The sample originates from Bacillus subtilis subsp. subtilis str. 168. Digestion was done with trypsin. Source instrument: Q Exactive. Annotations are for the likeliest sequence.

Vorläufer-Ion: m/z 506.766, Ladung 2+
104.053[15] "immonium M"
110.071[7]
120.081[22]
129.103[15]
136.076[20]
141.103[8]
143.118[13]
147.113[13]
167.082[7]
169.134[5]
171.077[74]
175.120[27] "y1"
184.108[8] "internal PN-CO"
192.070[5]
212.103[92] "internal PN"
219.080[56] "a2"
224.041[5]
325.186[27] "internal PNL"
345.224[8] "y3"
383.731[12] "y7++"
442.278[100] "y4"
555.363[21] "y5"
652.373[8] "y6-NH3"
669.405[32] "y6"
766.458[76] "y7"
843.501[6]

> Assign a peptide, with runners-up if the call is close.
DMPNLPVAR (confidence 99%)

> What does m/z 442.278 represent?
The signal at m/z 442.278 corresponds to y4, namely the last 4 residues (PVAR), charge 1+.

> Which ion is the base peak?
Peak m/z 442.278 -> y4: the last 4 residues (PVAR), charge 1+.